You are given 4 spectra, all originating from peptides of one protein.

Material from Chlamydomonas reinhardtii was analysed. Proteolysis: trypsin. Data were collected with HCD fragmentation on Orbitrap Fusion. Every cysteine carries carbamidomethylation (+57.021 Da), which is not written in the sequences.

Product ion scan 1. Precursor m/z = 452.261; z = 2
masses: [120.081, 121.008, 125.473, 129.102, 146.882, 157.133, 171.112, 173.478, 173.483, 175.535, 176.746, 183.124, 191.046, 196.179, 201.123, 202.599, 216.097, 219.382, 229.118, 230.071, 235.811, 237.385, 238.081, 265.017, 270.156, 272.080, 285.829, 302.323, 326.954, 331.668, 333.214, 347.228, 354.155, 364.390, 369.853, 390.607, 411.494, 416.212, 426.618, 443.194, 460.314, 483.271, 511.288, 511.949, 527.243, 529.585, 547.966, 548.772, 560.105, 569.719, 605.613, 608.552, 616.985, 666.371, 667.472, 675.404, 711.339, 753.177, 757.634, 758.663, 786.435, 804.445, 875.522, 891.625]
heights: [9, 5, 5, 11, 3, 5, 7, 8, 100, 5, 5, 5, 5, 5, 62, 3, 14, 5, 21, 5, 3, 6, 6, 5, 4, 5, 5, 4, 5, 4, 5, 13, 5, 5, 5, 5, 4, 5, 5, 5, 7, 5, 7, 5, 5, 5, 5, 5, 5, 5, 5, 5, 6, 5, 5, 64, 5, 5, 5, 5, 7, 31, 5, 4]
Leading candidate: VESQLSLK, good
Ions assigned:
- 675.404: y6
- 201.123: a2
- 804.445: y7
- 229.118: b2
- 347.228: y3
- 129.102: y1-H2O
- 786.435: y7-H2O
- 460.314: y4
- 416.212: int SQLS

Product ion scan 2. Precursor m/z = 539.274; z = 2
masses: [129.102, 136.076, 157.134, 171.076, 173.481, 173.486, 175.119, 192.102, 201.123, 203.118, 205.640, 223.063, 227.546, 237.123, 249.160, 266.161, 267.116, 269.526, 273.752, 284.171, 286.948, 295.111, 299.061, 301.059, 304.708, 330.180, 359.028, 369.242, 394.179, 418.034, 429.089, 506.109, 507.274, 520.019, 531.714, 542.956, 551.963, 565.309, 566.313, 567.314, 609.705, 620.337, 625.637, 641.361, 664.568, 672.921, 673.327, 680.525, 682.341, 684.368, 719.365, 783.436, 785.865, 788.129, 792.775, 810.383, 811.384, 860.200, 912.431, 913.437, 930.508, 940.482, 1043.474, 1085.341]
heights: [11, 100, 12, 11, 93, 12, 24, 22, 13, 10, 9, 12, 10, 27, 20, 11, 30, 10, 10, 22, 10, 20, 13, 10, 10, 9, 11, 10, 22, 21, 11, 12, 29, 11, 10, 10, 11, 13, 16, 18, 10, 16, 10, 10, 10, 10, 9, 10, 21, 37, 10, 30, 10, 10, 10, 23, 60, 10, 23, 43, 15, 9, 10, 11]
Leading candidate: M[Oxidation]FVSDVVHK, firm
Ions assigned:
- 684.368: y6
- 267.116: a2
- 783.436: y7
- 507.274: prec-CH4SO(2+)
- 284.171: y2
- 394.179: b3
- 295.111: b2
- 930.508: y8
- 266.161: y2-H2O
- 129.102: y1-H2O
- 330.180: b3-CH4SO

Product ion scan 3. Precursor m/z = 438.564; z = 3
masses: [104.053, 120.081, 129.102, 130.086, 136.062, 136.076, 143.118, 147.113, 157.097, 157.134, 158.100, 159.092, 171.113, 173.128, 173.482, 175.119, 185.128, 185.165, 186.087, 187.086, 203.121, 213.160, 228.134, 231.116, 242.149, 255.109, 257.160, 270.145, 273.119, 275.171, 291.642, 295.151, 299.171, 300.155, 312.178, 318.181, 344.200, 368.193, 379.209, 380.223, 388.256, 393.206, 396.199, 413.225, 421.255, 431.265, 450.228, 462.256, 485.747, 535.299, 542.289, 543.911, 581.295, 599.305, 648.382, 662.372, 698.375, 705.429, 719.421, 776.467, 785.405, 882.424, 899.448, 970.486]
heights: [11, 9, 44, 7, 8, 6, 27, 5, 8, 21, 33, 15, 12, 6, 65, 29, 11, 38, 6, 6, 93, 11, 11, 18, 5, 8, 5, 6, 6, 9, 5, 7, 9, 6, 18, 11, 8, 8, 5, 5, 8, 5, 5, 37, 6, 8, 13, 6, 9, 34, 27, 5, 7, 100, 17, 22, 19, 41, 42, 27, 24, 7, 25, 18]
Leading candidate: MVLANSVWTHR, firm
Ions assigned:
- 599.305: y4
- 203.121: a2
- 185.165: int VL-CO
- 413.225: y3
- 175.119: y1
- 542.289: y9(2+)
- 899.448: y7
- 785.405: y6
- 157.134: int LA-CO
- 698.375: y5
- 231.116: b2
- 970.486: y8
- 312.178: y2
- 159.092: immonium W
- 450.228: y7(2+)
- 185.128: int LA
- 213.160: int VL
- 104.053: immonium M
- 485.747: y8(2+)
- 299.171: int LAN
- 344.200: b3
- 255.109: int ANS-H2O
- 295.151: y2-NH3
- 581.295: y4-H2O
- 882.424: y7-NH3
- 300.155: y4(2+)
- 186.087: int AN
- 273.119: int ANS
- 393.206: y6(2+)
- 291.642: y4-NH3(2+)
- 396.199: y3-NH3

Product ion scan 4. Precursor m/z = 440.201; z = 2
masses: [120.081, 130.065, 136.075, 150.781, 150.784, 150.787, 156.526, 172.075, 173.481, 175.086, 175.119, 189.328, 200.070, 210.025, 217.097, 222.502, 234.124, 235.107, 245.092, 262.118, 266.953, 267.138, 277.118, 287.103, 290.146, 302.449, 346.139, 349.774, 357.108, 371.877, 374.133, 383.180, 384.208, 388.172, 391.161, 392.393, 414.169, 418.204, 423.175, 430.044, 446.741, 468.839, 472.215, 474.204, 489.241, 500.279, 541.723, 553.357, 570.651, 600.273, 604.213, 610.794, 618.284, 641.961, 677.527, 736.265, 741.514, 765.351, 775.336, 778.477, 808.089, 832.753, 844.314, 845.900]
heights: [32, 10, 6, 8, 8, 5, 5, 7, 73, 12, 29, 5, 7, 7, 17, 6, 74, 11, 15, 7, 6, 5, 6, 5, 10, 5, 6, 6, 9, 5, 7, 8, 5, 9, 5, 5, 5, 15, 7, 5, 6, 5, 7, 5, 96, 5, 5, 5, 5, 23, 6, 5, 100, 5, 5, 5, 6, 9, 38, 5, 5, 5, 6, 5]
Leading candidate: NFEAQDR, firm
Ions assigned:
- 618.284: y5
- 489.241: y4
- 234.124: a2
- 120.081: immonium F
- 175.119: y1
- 600.273: y5-H2O
- 418.204: y3
- 245.092: b2-NH3
- 290.146: y2
- 765.351: y6
- 383.180: y6(2+)
- 374.133: b3-NH3
- 262.118: b2
- 472.215: y4-NH3
- 277.118: int FE
- 391.161: b3

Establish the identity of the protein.
Serpin domain-containing protein (CHLRE_16g679550v5, A0A2K3CV60).

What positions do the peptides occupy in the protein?
MVLANSVWTHR (113-123), NFEAQDR (218-224), VESQLSLK (288-295), MFVSDVVHK (321-329).

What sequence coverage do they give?
35 of its 332 residues (11%).